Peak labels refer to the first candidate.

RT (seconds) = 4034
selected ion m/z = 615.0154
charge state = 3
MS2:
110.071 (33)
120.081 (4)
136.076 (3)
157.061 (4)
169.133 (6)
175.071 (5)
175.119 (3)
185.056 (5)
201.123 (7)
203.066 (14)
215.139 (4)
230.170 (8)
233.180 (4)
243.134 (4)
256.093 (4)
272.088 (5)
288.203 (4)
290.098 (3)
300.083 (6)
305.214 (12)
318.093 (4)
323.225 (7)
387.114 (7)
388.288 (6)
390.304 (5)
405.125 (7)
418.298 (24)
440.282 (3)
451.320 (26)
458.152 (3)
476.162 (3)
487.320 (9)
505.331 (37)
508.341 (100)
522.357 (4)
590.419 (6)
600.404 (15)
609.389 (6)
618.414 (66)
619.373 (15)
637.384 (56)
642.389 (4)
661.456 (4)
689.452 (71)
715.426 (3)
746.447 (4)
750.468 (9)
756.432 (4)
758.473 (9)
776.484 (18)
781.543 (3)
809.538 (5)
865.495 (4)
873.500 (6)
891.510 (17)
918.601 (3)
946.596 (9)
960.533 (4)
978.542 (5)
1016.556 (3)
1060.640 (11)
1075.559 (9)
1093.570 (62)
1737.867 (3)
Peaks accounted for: {"451.320": "y1", "508.341": "y2", "637.384": "y3", "750.468": "y4", "865.495": "y5", "418.298": "b1", "505.331": "b2", "618.414": "b3", "689.452": "b4", "776.484": "b5", "891.510": "b6", "978.542": "b7", "1093.570": "b8", "619.373": "y3-H2O", "487.320": "b2-H2O", "600.404": "b3-H2O", "758.473": "b5-H2O", "873.500": "b6-H2O", "960.533": "b7-H2O", "1075.559": "b8-H2O", "390.304": "a1", "590.419": "a3", "661.456": "a4", "175.071": "int SD-CO", "185.056": "int SD-H2O", "201.123": "int SL", "203.066": "int SD", "215.139": "int LE-CO", "243.134": "int LE", "272.088": "int SDS-H2O", "290.098": "int SDS", "300.083": "int DSD-H2O", "318.093": "int DSD", "405.125": "int SDSD", "305.214": "cleaved tag"}
Best match: [TMTpro]-ISLASDSDLEGK[TMTpro] (very high)
Modifications: a TMTpro tag on the N-terminus and a TMTpro tag on K12
Error: +0.7 ppm
Matched intensity: 80%
Backbone bonds with an ion: 11 of 11
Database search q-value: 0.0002
Taxon: Rattus norvegicus
Measured neutral mass: 1842.024 Da

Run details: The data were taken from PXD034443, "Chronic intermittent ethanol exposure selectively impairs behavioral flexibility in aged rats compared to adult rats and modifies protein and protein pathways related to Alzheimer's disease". The origin of the sample is Rattus norvegicus. The sample: material: hippocampus; time: young adult (8 weeks old at start); tmt mix: ethanol gavage and water gavage rats; fraction: 24. Cleaved with trypsin. Instrument: Q Exactive HF.